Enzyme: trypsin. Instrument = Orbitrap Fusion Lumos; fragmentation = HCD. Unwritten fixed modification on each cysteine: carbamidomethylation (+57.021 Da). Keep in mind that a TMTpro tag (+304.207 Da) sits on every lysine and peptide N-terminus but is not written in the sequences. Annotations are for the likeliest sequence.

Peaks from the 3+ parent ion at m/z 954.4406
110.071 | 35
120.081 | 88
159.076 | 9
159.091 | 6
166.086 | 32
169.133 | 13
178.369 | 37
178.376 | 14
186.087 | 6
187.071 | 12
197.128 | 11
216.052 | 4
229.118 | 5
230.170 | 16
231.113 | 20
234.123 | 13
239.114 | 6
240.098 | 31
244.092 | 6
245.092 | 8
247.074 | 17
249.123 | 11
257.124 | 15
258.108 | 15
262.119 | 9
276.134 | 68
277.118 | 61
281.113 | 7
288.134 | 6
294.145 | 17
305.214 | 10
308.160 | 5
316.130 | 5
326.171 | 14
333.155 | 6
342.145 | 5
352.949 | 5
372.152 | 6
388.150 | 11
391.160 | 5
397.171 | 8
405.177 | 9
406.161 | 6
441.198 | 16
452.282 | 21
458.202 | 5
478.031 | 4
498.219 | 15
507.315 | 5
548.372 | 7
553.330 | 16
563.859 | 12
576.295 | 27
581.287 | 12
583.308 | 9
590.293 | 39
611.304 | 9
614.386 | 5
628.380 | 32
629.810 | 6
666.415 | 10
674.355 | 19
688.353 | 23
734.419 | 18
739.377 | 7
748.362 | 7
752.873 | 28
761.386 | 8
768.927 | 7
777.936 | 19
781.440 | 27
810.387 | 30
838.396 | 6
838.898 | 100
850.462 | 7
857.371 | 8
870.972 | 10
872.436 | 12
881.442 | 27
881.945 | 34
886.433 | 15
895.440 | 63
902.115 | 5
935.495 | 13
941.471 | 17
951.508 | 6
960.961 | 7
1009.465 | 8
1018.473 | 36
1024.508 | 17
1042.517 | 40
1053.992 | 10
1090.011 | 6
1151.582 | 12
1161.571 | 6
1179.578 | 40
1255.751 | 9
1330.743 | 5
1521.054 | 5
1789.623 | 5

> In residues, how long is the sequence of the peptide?
A total of 22 residues.

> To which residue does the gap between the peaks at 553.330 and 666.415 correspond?
Here the gap is 113.085, a match for leucine or isoleucine (L/I) with its residue mass of 113.084.

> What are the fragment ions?
166.086: y1 +F | 294.145: y2 +Q | 452.282: b1 +F | 553.330: b2 +T | 666.415: b3 +L | 781.440: b4 +D | 941.471: b5 +C | 1042.517: b6 +T | 1179.578: b7 +H | 590.293: b7(2+) | 688.353: b9(2+) +PV | 752.873: b10(2+) +E | 810.387: b11(2+) +D | 838.898: b12(2+) +G | 895.440: b13(2+) +I | 960.961: b14(2+) +M | 1018.473: b15(2+) +D | 1053.992: b16(2+) +A | 276.134: y2-18 | 277.118: y2-17 | 405.177: y3-18 | 406.161: y3-17 | 1024.508: b6-18 | 1161.571: b7-18 | 581.287: b7-18(2+) | 629.810: b8-18(2+) | 886.433: b13-18(2+) | 1009.465: b15-18(2+) | 1151.582: a7 | 159.076: int(DA-28) | 169.133: int(PV-28) | 186.087: int(AN) | 187.071: int(DA) | 197.128: int(PV) | 229.118: int(LD) | 234.123: int(NF-28) | 239.114: int(TH) | 240.098: int(EQ-18) | 247.074: int(MD) | 257.124: int(AAN) | 258.108: int(EQ) | 262.119: int(NF) | 308.160: int(PVE-18) | 326.171: int(PVE) | 333.155: int(ANF) | 372.152: int(DAAN) | 391.160: int(NFE) | 441.198: int(PVED) | 498.219: int(PVEDG) | 611.304: int(PVEDGI) | 110.071: imm H | 120.081: imm F | 305.214: intact tag

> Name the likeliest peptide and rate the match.
FTLDCTHPVEDGIMDAANFEQF (prob. 99%)

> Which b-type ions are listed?
b1, b2, b3, b4, b5, b6, b7, b9, b10, b11, b12, b13, b14, b15 and b16.